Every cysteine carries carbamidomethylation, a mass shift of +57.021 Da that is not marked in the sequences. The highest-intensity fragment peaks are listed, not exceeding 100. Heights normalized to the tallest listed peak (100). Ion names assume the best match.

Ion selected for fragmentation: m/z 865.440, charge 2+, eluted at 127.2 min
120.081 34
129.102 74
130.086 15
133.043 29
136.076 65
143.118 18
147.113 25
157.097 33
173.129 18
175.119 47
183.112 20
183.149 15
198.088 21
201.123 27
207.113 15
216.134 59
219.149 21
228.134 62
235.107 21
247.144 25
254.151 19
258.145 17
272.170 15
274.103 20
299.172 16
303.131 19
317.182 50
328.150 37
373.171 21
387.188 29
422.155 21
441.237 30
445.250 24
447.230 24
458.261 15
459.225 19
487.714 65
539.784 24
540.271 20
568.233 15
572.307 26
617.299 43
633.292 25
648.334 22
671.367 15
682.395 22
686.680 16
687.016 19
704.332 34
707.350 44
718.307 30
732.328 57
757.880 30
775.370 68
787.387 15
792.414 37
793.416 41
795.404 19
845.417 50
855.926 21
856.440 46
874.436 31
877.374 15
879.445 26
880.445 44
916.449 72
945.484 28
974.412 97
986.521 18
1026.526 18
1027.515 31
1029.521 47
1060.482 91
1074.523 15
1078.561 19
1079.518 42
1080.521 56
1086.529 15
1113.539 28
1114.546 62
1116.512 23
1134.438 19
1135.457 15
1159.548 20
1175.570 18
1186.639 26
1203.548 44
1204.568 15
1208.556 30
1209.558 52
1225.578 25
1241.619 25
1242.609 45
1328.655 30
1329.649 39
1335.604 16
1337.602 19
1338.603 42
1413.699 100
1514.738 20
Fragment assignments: y1 175.119 | y4 447.230 | y6 633.292 | y7 704.332 | y8 775.370 | y9 874.436 | y10 945.484 | y11 1074.523 | y12 1203.548 | y14 1413.699 | y14^2 707.350 | y15 1514.738 | y15^2 757.880 | b2 216.134 | b3 317.182 | b8 856.440 | b3-18 299.172 | int ADS 274.103 | int TPLT[+27.9949] 441.237
Candidate peptides: {"SKTPLT[+27.9949]EAVAAADSQGR": 0.90}
Formula: C71H120N22O28; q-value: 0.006; Residues the ladder does not order: S1-K2, P4-L5, A12-D13, S14-G16

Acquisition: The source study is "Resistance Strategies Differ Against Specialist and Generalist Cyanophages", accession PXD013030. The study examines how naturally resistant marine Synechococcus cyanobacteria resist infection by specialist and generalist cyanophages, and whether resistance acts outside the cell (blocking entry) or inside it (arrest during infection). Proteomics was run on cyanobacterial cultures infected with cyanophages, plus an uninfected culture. The protein sample was treated with trypsin for digestion. Setup: Q Exactive, HCD.